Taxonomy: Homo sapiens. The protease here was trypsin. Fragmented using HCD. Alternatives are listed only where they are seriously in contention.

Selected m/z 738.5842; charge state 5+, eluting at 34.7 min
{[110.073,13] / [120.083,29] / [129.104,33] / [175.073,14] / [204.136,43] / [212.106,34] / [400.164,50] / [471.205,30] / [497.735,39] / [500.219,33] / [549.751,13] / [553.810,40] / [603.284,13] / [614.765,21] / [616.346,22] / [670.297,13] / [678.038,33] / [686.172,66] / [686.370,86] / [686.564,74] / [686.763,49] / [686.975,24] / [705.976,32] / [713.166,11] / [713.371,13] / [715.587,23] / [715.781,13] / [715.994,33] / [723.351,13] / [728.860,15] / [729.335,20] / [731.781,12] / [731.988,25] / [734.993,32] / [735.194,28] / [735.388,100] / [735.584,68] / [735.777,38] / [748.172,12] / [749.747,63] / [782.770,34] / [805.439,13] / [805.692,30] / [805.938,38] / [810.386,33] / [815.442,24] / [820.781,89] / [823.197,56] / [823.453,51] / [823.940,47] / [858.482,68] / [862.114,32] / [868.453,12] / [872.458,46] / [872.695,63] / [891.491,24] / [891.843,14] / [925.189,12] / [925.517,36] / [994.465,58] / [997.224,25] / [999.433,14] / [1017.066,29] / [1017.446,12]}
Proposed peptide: DFHATESQTVLNVSKGEAKPTRADAHVNRVPEGK
Confidence: strong, 90%
Molecular formula: C157H254N50O53 | Mass error: +3.5 ppm | Explained intensity: 45% | Bonds covered: 14 of 33
Identified fragments: imm. H at 110.073; imm. F at 120.083; y1-H2O+ at 129.104; y2+ at 204.136; b3+ at 400.164; b4+ at 471.205; b9-H2O++ at 500.219; b10-H2O++ at 549.751; y10++ at 553.810; y19+++ at 678.038; y32^5 at 686.172; y32^5 isotope at 686.370; y33^5 at 715.587; y33^5 isotope at 715.781; prec-H2O^5 at 734.993; prec-NH3^5 at 735.194; y21+++ at 749.747; y22+++ at 782.770; y15-NH3++ at 815.442; y23+++ at 820.781; y15++ at 823.940; y24+++ at 858.482; y25+++ at 891.491; y26+++ at 925.189; y26+++ isotope at 925.517; b9-H2O+ at 999.433; b9+ at 1017.446